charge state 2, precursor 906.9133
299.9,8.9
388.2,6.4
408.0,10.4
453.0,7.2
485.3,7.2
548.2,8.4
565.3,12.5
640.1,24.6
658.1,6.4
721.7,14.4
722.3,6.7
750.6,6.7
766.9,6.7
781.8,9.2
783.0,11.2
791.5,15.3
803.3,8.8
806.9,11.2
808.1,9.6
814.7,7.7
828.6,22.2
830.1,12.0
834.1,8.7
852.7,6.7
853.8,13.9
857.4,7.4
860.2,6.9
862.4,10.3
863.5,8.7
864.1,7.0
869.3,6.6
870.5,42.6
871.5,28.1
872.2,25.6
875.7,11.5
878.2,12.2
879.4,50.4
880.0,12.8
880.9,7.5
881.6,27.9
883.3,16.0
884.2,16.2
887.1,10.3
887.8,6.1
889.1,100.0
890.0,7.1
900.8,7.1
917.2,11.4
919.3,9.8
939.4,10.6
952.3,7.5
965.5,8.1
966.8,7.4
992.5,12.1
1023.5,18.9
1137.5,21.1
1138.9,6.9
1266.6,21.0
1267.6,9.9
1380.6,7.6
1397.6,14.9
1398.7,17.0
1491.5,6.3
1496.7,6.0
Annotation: 965.5 -> y9 | 1137.5 -> y11 | 1266.6 -> y12 | 1397.6 -> y13 | 1496.7 -> y14 | 1380.6 -> y13-NH3 | 388.2 -> a5 | 1267.6 -> y12 iso1
Ranked matches:
  TGASVMEDGSTDTTAELK (confidence 0.90)
Modified residues: none | Precursor mass error: +1.4 ppm | Intensity explained: 11% | Bond coverage: 5 of 17 | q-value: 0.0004 | Protein match: Uncharacterized protein (KP509_34G055000, A0A8T2QK62) | Taxon: Ceratopteris richardii | Residues whose order the peaks leave open: T1-S4, D8-G9, S10-K18

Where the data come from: Material from Ceratopteris richardii was analysed. Sample conditions: run type: fraction series; material: frond extract; extract: native extract, size exclusion chromatography. The peptides result from digestion with trypsin. The instrument in this experiment was Orbitrap Fusion. Fragment masses are of low resolution, good to about 0.5 m/z.